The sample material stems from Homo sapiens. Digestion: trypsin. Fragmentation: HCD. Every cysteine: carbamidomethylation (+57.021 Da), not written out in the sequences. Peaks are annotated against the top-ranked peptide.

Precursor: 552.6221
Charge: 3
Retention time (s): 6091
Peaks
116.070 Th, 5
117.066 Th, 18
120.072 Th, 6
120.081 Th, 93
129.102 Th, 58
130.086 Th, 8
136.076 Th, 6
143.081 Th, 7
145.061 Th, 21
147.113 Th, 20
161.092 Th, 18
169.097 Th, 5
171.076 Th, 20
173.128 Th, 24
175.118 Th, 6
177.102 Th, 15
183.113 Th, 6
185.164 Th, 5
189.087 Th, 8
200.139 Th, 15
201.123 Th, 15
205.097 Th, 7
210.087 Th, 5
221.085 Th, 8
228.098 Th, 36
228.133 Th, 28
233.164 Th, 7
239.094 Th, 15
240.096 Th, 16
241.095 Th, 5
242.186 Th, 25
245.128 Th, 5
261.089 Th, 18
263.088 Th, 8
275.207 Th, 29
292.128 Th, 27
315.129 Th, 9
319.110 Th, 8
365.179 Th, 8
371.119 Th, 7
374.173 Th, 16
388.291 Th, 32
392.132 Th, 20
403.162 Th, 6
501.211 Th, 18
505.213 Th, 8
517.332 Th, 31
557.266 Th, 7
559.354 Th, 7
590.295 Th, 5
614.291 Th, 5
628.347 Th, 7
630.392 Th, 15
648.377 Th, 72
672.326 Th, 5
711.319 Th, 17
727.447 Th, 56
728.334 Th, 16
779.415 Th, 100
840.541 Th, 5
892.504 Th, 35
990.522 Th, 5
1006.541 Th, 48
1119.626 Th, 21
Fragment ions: 147.113 [y1 +K]; 275.207 [y2 +K]; 388.291 [y3 +L]; 517.332 [y4 +E]; 648.377 [y5 +M]; 779.415 [y6 +M]; 892.504 [y7 +I]; 1006.541 [y8 +N]; 1119.626 [y9 +L]; 145.061 [b2 +GS]; 129.102 [y1-H2O]; 130.086 [y1-NH3]; 228.098 [b3-H2O]; 315.129 [b4-H2O]; 117.066 [a2]; 161.092 [internal ST-CO]; 171.076 [internal ST-H2O]; 177.102 [internal GF-CO]; 189.087 [internal ST]; 200.139 [internal LN-CO]; 205.097 [internal GF]; 228.133 [internal LN]; 242.186 [internal LK]; 261.089 [internal ME]; 263.088 [internal MM]; 292.128 [internal SGF]; 374.173 [internal MEL]; 392.132 [internal MME]; 505.213 [internal IMME]; 120.081 [F immonium]
First choice: GSTSGFLNIMMELKK
Est. probability: 99%
Mods: none
Mass error: +1.3 ppm
Cleavages seen: 10 of 14
Taxon: Homo sapiens
Measured neutral mass: 1654.844 Da
Order not fixed by the main ion series: G1-S2, T3-F6